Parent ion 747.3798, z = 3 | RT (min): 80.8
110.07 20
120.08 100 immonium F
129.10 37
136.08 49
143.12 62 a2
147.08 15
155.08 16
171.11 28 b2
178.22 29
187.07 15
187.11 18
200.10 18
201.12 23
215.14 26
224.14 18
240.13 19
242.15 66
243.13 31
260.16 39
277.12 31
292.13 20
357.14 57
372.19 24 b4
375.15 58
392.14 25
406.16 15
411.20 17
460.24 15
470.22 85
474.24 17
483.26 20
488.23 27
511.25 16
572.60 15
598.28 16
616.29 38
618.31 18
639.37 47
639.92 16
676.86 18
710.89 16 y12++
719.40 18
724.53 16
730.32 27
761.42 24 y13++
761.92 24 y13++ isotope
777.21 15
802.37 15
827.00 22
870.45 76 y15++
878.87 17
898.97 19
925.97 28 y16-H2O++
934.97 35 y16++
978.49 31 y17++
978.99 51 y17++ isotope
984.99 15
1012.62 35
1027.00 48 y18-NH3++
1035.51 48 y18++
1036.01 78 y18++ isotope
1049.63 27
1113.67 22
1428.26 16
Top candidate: GLNSESMTEETLKRAKEIGF
Estimated confidence: 90%
PTMs: none
Elemental formula: C95H158N26O34S
Matched intensity: 35%
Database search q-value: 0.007
Protein: Carbamoyl-phosphate synthase [ammonia], mitochondrial (CPS1, P31327)
Neutral mass: 2239.118 Da

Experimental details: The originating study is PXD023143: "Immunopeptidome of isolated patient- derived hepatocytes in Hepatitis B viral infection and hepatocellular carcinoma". The sample was obtained from Homo sapiens. The sample: extract: HLA-I bound peptides (immunoprecipitation). Was there a digestion step? No, the peptides were measured without protease treatment. Run on Orbitrap Fusion Lumos, fragmented with HCD.